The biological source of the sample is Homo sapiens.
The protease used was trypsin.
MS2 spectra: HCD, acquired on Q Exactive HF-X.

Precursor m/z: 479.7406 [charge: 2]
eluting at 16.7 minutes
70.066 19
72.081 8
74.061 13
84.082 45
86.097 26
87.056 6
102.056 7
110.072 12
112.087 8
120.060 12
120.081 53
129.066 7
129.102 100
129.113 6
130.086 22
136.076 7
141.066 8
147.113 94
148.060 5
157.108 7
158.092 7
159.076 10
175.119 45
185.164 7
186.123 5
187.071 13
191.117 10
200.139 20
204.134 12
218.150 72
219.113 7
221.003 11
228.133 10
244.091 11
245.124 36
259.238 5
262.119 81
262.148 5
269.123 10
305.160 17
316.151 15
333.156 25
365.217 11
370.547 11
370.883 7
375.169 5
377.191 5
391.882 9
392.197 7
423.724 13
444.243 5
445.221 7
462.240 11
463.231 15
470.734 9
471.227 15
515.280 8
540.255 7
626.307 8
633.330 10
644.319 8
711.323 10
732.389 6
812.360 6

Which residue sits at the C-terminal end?
Residue: lysine (K).

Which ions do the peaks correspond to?
129.102 y1-H2O+, 147.113 y1+, 262.119 b4-NH3++, 84.082 immonium K-NH3, 130.086 y1-NH3+, 471.227 parent-NH3++, 74.061 immonium T, 711.323 b6+, 470.734 parent-H2O++, 112.087 immonium R-NH3, 540.255 b4+, 136.076 immonium Y, 129.113 a1+, 87.056 immonium N, 812.360 b7+, 377.191 b3+

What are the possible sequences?
RGYYNGTK
Probability correct: 95%

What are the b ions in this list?
b3, b4, b6 and b7.

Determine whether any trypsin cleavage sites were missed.
1 in total, after R1.

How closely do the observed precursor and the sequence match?
The calculated m/z equals 479.7407; accordingly, the error equals -0.2 ppm.